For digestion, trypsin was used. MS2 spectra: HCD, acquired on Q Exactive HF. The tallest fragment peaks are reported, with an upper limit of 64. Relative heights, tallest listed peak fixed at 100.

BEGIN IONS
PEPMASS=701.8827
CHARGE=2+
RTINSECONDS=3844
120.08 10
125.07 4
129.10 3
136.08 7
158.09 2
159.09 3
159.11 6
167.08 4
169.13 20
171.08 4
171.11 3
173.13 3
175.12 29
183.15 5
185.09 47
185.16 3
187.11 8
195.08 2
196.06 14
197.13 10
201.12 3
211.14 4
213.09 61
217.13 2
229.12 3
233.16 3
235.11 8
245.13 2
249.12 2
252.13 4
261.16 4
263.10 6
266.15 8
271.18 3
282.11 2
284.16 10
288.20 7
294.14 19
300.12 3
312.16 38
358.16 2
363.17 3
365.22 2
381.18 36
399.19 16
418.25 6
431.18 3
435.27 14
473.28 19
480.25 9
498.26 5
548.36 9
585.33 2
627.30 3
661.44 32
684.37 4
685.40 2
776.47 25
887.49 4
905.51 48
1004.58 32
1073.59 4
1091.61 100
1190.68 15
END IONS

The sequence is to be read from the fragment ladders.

The uncharged mass of the precursor at m/z 701.8827 (2+) is 1401.751 Da.

y ions: C-terminus first, starting mass water plus a proton (19.018):
y1 175.12: +156.10 = R
y2 288.20: +113.08 = L/I
y3 435.27: +147.07 = F
y4 548.36: +113.09 = L/I
y5 661.44: +113.08 = L/I
y6 776.47: +115.03 = D
y7 905.51: +129.04 = E
y8 1004.58: +99.07 = V
y9 1091.61: +87.03 = S
y10 1190.68: +99.07 = V
Spacing between the final y ion and MH+: 212.08 = a gap consistent with D + P

b series, reading in from the N-terminus, initial value a proton (1.007):
b2 213.09: +212.08 = a gap consistent with D + P
b3 312.16: +99.07 = V
b4 399.19: +87.03 = S
b5 498.26: +99.07 = V
b6 627.30: +129.04 = E

From these steps alone: [gap 212.08]VSVEDLLFLR. Leu and Ile weigh the same, so both are written L.

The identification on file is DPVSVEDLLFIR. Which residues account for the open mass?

DP weighs 212.080, for the gap of 212.08.
Total: 1401.750 Da calculated, 1401.751 Da from the precursor.

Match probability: 99%
Peak assignments:
175.12  y1 +R
288.20  y2 +I
435.27  y3 +F
548.36  y4 +L
661.44  y5 +L
776.47  y6 +D
905.51  y7 +E
1004.58  y8 +V
1091.61  y9 +S
1190.68  y10 +V
213.09  b2 +DP
312.16  b3 +V
399.19  b4 +S
498.26  b5 +V
627.30  b6 +E
158.09  y1-NH3
271.18  y2-NH3
418.25  y3-NH3
1073.59  y9-H2O
195.08  b2-H2O
294.14  b3-H2O
381.18  b4-H2O
480.25  b5-H2O
185.09  a2
284.16  a3
159.11  int VS-CO
169.13  int PV-CO
187.11  int VS
197.13  int PV
201.12  int VE-CO
229.12  int VE
233.16  int LF-CO
261.16  int LF
358.16  int EDL
431.18  int SVED
120.08  imm(F)